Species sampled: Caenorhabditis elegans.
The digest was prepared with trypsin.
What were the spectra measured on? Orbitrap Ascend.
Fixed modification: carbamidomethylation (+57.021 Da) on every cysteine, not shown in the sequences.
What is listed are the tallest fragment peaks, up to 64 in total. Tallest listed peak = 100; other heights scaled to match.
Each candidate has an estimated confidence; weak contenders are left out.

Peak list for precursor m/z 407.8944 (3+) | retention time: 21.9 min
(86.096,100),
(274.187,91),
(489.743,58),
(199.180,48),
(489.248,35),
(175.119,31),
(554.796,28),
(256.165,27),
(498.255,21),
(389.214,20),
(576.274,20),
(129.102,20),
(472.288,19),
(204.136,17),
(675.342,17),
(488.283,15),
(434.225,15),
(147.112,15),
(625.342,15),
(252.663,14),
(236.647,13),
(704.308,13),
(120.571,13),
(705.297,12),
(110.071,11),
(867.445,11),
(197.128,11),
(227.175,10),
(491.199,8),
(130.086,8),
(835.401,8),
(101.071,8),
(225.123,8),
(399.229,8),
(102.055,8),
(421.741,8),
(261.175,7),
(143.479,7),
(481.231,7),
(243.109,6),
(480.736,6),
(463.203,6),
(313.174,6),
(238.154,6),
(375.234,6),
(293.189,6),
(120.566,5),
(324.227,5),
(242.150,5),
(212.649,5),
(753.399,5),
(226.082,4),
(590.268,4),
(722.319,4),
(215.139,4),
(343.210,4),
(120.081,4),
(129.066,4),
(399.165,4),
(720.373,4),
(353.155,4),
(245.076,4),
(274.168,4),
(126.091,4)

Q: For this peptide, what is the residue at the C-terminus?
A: It is arginine (R).

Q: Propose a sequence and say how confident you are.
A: {"LLQNQHVN[Deamidated]VR": "confident, 99%"}

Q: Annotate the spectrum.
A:
86.096,L/I immonium
274.187,y2
489.743,y8-NH3++
199.180,a2
175.119,y1
554.796,y9++
498.255,y8++
389.214,y3
488.283,y4
434.225,y7++
625.342,y5
110.071,H immonium
867.445,y7
227.175,b2
101.071,Q immonium
243.109,int. QN
313.174,y5++
242.150,int. LQ
753.399,y6